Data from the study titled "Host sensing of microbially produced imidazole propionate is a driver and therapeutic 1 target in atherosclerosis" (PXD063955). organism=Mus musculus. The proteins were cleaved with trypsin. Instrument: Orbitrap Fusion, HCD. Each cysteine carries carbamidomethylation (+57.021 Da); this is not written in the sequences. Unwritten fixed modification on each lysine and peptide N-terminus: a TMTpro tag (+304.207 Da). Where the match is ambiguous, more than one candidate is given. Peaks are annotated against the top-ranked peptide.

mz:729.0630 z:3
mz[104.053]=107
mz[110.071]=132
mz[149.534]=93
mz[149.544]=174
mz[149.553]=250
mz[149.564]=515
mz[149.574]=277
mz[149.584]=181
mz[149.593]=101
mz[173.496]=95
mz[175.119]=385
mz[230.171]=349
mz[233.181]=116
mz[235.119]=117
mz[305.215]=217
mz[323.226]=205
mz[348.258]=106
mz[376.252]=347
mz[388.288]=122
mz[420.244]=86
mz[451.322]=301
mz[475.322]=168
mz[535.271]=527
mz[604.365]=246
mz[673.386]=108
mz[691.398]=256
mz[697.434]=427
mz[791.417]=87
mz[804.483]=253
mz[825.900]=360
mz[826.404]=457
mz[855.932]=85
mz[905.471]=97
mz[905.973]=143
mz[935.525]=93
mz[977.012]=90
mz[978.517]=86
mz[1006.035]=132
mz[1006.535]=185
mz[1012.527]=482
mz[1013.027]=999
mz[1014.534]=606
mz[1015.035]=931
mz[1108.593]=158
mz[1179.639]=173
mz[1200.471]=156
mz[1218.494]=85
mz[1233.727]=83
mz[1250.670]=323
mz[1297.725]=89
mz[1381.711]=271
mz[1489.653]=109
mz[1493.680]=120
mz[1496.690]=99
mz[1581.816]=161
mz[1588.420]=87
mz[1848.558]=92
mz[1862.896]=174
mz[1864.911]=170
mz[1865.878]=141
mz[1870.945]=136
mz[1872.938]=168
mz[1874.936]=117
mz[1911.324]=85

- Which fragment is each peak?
  175.119 y1 +R
1108.593 y6
1179.639 y7 +A
1250.670 y8 +A
1381.711 y9 +M
1581.816 y11 +SL
791.417 y11²⁺
855.932 y12²⁺ +E
905.471 y13²⁺ +V
376.252 b1 +A
475.322 b2 +V
604.365 b3 +E
691.398 b4 +S
804.483 b5 +L
935.525 b6 +M
1006.035 b13²⁺
673.386 b4-H2O
348.258 a1
104.053 imm(M)
305.215 intact tag
905.973 y13²⁺ M+1
1006.535 b13²⁺ M+1

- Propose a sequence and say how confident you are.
  AVESLMAANEEKER
Chance of being right: 0.99
Next best: none